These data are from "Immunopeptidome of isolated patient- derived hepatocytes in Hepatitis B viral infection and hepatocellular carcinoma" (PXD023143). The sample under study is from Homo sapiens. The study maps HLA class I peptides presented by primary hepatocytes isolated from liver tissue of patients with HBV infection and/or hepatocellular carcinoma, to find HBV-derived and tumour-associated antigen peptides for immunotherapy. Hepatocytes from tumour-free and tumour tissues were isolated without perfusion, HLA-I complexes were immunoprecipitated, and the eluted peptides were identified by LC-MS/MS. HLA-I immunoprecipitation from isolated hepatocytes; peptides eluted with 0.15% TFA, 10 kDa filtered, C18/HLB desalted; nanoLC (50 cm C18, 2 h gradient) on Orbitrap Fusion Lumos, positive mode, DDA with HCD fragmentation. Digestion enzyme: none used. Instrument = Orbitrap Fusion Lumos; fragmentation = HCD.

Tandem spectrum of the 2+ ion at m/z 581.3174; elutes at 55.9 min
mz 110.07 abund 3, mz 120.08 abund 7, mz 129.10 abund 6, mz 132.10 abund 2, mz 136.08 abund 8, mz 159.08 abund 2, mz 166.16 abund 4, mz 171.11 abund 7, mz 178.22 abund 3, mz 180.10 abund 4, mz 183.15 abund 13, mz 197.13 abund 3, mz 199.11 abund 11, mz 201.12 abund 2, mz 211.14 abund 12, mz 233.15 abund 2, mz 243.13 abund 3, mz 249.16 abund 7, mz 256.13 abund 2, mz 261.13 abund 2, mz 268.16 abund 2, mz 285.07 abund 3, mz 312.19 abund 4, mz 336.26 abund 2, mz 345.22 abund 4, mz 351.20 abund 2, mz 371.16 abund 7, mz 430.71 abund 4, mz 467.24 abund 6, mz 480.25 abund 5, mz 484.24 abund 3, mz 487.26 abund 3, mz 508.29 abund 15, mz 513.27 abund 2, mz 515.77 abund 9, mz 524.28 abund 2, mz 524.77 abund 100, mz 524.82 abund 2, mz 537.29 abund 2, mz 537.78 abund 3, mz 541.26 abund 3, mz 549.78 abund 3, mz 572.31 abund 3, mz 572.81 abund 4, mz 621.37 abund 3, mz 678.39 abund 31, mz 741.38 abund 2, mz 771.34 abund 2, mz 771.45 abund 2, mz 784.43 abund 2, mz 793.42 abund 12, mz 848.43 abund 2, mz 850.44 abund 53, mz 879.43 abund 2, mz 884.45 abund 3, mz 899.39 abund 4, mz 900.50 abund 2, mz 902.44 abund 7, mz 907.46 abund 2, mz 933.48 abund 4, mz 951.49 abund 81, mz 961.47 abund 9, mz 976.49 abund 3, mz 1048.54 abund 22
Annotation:
  345.22 y3
  508.29 y4
  621.37 y5
  678.39 y6
  793.42 y7
  850.44 y8
  951.49 y9
  1048.54 y10
  524.77 y10++
  211.14 b2
  312.19 b3
  484.24 b5
  541.26 b6
  487.26 b9++
  171.11 y2-H2O
  933.48 y9-H2O
  467.24 y9-H2O++
  515.77 y10-H2O++
  351.20 b4-H2O
  183.15 a2
  513.27 a6
  572.31 p-H2O++
  159.08 internal-TG
  199.11 internal-PT
  256.13 internal-PTG
  371.16 internal-PTGD
  136.08 imm. Y
  572.81 p-H2O++ isotope
Best match: LPTGDGIYRVA
Estimated confidence: near certain, 99%
Modified residues: none
Molecular formula: C52H84N14O16
Theoretical neutral mass: 1160.6190 Da
Bonds covered: 9 of 10
Neutral mass: 1160.620 Da